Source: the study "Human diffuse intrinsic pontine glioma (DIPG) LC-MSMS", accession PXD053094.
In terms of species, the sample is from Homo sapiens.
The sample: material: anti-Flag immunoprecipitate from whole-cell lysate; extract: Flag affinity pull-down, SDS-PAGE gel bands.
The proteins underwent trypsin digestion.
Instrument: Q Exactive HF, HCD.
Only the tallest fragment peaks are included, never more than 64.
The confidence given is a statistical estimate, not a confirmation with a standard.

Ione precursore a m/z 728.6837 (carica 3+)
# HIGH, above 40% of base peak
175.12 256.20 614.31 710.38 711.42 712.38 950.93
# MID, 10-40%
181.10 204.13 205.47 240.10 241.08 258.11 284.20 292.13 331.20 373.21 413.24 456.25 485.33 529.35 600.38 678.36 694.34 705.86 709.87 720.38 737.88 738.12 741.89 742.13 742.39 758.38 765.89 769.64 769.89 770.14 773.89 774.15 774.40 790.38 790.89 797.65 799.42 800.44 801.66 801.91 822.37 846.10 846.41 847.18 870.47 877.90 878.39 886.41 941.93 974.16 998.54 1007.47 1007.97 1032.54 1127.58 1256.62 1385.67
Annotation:
* 331.20 = y(3)
* 614.31 = y(6)
* 799.42 = y(8)
* 870.47 = y(9)
* 998.54 = y(10)
* 1127.58 = y(11)
* 1256.62 = y(12)
* 1385.67 = y(13)
* 822.37 = y(15)++
* 886.41 = y(16)++
* 950.93 = y(17)++
* 1007.47 = y(18)++
* 284.20 = b(2)
* 413.24 = b(3)
* 877.90 = y(16)-NH3++
* 941.93 = y(17)-H2O++
* 256.20 = a(2)
* 878.39 = y(16)-NH3++ 13C
* 1007.97 = y(18)++ 13C
Best hit: (cam)-ILEQEEEEEQAGKPGEPSK
Match probability: 75%
Measured neutral mass: 2183.029 Da